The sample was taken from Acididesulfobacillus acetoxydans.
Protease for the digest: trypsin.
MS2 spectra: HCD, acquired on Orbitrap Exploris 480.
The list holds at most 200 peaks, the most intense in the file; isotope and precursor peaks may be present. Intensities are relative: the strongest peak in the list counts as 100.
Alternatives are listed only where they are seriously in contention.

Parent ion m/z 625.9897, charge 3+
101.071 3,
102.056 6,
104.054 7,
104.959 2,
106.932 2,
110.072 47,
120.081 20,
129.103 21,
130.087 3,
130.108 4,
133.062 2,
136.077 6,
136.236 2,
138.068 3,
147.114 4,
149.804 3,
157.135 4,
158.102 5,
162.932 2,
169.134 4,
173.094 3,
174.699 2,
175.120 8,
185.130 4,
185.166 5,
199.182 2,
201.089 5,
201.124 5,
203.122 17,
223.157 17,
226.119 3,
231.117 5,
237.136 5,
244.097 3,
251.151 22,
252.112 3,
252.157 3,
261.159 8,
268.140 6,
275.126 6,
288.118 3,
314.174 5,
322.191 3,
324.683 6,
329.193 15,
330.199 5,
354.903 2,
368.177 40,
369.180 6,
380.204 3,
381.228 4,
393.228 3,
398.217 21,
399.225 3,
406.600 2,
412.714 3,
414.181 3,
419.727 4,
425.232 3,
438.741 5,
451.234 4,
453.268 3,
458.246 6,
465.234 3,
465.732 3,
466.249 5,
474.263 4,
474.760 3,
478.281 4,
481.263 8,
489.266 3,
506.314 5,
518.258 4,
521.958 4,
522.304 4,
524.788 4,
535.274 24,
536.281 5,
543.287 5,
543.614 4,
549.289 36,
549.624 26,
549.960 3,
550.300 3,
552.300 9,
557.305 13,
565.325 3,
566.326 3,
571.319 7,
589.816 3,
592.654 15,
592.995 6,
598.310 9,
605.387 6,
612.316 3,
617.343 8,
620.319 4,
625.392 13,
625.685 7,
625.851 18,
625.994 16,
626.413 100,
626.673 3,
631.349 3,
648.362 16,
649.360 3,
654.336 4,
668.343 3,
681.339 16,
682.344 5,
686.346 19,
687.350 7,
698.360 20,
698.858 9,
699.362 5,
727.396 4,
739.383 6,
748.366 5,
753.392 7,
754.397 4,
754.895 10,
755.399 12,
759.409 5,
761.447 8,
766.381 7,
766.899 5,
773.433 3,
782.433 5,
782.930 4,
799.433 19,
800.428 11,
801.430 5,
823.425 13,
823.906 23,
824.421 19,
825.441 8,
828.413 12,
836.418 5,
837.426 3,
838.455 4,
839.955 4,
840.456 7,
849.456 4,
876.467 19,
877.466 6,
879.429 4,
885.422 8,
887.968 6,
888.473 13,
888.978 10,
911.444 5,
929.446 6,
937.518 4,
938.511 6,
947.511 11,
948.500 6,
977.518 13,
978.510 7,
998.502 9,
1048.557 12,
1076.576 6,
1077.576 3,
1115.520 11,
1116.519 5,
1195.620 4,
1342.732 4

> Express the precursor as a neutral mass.
1874.947 Da, which is the difference m/z − 1.00728 multiplied by 3.

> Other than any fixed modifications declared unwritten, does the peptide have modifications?
No, there is none to report.

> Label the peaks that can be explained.
ion	m/z
Imm-E	102.056
Imm-M	104.054
Imm-H	110.072
Imm-F	120.081
y1-18	129.103
y1-17	130.087
y1-18 iso1	130.108
y1	147.114
int IA-28	157.135
int TA	173.094
int IA	185.130
int AE	201.089
a2	203.122
int HI-28	223.157
b2	231.117
int VH	237.136
int HI	251.151
int HN	252.112
int HI iso1	252.157
y2	261.159
y4^2	268.140
int HH	275.126
int IAE	314.174
int HIA	322.191
y5^2	324.683
b3	368.177
b3 iso1	369.180
y3-18	380.204
y6^2	381.228
y3	398.217
y7^2	438.741
int HIAE	451.234
a4	453.268
b8^2	465.234
b8^2 iso1	465.732
y8^2	474.263
b4	481.263
y4-17	518.258
y9^2	524.788
y4	535.274
y4 iso1	536.281
y14^3	549.289
y14^3 iso1	549.624
y14^3 iso2	549.960
b5	552.300
y10-17^2	589.816
y10^2	598.310
precursor-17^3	620.319
precursor^3	625.994
y5	648.362
y5 iso1	649.360
y11-17^2	654.336
b6	681.339
b6 iso1	682.344
y12^2	698.360
y12^2 iso1	698.858
y12^2 iso2	699.362
y13^2	754.895
y13^2 iso1	755.399
y6	761.447
y14^2	823.425
b7	828.413
y7	876.467
y7 iso1	877.466
b8-18	911.444
b8	929.446
y8	947.511
y9	1048.557
b10	1115.520
b10 iso1	1116.519
y10	1195.620

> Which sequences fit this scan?
MVHIAEFTADLIHHNK, 99%
Probable co-eluting peptide: VPDERLQVLAGMVHPGR (3+), giving y1 175.120, y3 329.193, y5 565.325, y8 824.421, b8 937.518